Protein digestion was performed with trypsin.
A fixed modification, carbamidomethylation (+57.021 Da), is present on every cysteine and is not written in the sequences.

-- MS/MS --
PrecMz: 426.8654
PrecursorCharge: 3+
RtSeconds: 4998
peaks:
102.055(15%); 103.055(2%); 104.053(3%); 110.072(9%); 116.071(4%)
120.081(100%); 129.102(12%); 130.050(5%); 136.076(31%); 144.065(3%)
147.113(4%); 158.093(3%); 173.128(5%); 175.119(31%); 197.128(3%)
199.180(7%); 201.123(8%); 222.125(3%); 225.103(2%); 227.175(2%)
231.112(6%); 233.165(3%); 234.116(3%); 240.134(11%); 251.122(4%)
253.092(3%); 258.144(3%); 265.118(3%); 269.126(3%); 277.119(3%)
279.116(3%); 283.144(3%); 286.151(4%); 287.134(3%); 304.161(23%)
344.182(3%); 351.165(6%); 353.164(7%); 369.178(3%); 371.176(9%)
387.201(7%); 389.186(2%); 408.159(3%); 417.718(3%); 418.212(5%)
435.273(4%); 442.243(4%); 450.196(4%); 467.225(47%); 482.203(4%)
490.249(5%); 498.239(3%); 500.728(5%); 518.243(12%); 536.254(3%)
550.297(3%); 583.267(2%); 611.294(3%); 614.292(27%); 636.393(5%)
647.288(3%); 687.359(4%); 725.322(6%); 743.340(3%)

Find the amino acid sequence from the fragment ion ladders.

The precursor sits at m/z 426.8654 with charge 3+, so the neutral mass is 1277.574 Da.

With water plus a proton (19.018) as the starting point, the y ladder from the C-terminus reads:
y1 175.119: +156.101 = R
y2 304.161: +129.042 = E
y3 467.225: +163.064 = Y
y4 614.292: +147.067 = F
y5 743.340: +129.048 = E
Last y ion to whole peptide (MH+): 535.24 = an open gap

b fragments, read from the N-terminus, starting with one proton (1.007):
b2 258.144: +257.137 = maybe E + K, or R + T; order not shown
b3 389.186: +131.042 = M
b4 536.254: +147.068 = F

From these steps alone: <257.137>MFEFYER.

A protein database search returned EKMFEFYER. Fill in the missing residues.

The gap of 257.137 is EK, calculated 257.138.
Peptide mass: 1277.575 Da (calculated).

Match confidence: 99%
Peak assignments: 102.055 is a1+, 104.053 is M immonium, 120.081 is F immonium, 136.076 is Y immonium, 158.093 is y1-NH3+, 175.119 is y1+, 234.116 is y3++, 240.134 is b2-H2O+, 251.122 is int MF-CO, 258.144 is b2+, 277.119 is int FE, 279.116 is int MF, 286.151 is y2-H2O+, 287.134 is y2-NH3+, 304.161 is y2+, 371.176 is b3-H2O+, 389.186 is b3+, 408.159 is int MFE, 450.196 is y3-NH3+, 467.225 is y3+, 518.243 is b4-H2O+, 536.254 is b4+, 614.292 is y4+, 647.288 is b5-H2O+, 725.322 is y5-H2O+, 743.340 is y5+